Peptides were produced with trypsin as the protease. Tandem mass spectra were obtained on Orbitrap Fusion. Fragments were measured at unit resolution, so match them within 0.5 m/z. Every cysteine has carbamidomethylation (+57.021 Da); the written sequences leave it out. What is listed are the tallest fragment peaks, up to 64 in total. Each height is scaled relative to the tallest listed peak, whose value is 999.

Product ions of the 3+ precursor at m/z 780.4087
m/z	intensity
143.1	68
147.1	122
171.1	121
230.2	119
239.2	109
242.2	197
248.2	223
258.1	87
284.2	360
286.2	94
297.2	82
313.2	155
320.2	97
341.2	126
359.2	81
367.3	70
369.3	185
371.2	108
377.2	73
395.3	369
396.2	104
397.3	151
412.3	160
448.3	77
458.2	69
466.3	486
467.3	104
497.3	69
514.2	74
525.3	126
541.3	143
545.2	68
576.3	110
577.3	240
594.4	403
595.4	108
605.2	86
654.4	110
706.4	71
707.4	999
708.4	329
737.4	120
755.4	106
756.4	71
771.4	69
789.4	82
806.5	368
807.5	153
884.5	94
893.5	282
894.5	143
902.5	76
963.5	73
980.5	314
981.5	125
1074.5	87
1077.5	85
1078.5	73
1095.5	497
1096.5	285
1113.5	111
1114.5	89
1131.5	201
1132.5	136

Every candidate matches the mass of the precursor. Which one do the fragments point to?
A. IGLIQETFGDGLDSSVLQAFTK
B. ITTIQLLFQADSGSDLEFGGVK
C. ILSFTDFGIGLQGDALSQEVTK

Pick A, IGLIQETFGDGLDSSVLQAFTK. Matched b and y ions per candidate: 22 for A, 3 for B and 3 for C.

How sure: 99%
Peak labels: a2 = 143.1 | y1 = 147.1 | b2 = 171.1 | y2-H2O = 230.2 | y2 = 248.2 | b3 = 284.2 | a4 = 369.3 | y3-H2O = 377.2 | y3 = 395.3 | y3 isotope = 396.2 | b4 = 397.3 | y4-H2O = 448.3 | y4 = 466.3 | y4 isotope = 467.3 | a5 = 497.3 | b5 = 525.3 | y5-H2O = 576.3 | y5-NH3 = 577.3 | y5 = 594.4 | y5 isotope = 595.4 | y11 2+ = 605.2 | b6 = 654.4 | y6 = 707.4 | y6 isotope = 708.4 | b7-H2O = 737.4 | b7 = 755.4 | y7 = 806.5 | y7 isotope = 807.5 | b8-H2O = 884.5 | y8 = 893.5 | y8 isotope = 894.5 | b8 = 902.5 | y9 = 980.5 | y9 isotope = 981.5 | b10 = 1074.5 | y10 = 1095.5 | y10 isotope = 1096.5 | y21 2+ or b11-H2O = 1113.5 | b11 = 1131.5 | b11 isotope = 1132.5